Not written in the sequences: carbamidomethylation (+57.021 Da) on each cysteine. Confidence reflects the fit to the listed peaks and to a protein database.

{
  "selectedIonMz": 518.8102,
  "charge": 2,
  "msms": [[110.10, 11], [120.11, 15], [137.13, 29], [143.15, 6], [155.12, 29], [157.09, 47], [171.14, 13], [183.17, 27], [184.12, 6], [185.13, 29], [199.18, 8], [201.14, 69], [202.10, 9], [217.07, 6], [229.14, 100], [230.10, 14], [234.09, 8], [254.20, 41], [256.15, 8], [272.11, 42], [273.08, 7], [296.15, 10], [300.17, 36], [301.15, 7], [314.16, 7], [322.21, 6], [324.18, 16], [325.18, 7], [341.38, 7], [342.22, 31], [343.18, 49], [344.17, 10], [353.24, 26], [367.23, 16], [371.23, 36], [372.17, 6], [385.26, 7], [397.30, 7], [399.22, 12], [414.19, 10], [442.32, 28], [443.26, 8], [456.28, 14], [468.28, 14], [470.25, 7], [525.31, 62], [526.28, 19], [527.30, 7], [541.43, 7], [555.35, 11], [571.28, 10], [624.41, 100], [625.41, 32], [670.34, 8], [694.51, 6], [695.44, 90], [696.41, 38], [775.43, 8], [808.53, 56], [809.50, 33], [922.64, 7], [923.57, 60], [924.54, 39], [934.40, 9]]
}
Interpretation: IDLAVGDVVK(+8), probability 99%
Modified residues: a heavy SILAC label on K10
Molecular formula: C40[13C]6H81N9[15N]2O15
Calculated monoisotopic mass: 1035.6056 Da
Error: +0.3 ppm
Bonds covered: 9 of 9
Protein: Fermitin family homolog 3 (FERMT3, Q86UX7)
Organism: Homo sapiens
Interpreted peaks:
155.12: y1
254.20: y2
353.24: y3
468.28: y4
525.31: y5
624.41: y6
695.44: y7
808.53: y8
923.57: y9
229.14: b2
342.22: b3
137.13: y1-H2O
324.18: b3-H2O
201.14: a2
314.16: a3
385.26: a4
541.43: a6
526.28: y5 isotope
625.41: y6 isotope
696.41: y7 isotope
809.50: y8 isotope
924.54: y9 isotope

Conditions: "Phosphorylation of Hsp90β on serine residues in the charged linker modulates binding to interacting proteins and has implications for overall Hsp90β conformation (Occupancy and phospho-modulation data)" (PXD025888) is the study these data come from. Sampled organism(s): Homo sapiens. Acquisition was done on Orbitrap Fusion. Fragment m/z values are accurate only to about 0.5.